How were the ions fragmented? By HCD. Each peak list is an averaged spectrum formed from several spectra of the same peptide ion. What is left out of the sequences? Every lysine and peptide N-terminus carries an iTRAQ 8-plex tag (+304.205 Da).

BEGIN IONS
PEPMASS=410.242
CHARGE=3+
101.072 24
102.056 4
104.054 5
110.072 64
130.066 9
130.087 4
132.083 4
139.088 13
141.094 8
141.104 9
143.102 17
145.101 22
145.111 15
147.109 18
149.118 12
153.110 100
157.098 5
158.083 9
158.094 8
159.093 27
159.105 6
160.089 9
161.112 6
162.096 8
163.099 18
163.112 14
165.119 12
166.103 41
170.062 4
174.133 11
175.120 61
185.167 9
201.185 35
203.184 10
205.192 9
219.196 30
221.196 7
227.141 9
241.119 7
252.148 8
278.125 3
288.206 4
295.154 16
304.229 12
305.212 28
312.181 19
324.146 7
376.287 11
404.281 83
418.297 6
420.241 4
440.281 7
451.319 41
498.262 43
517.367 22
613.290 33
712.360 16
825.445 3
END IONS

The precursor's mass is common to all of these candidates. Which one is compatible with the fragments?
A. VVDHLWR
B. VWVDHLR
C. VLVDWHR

Selected: C, VLVDWHR. The number of matched b and y ions is 3 for A, 4 for B and 8 for C.

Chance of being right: 0.99
Ion assignments: imm H (110.072) | y1-NH3 (158.094) | imm W (159.093) | y1 (175.120) | y3-NH3++ (241.119) | y2-NH3 (295.154) | whole tag (305.212) | y2 (312.181) | a1 (376.287) | b1 (404.281) | y3 (498.262) | b2 (517.367) | y4 (613.290) | y5 (712.360) | y6 (825.445)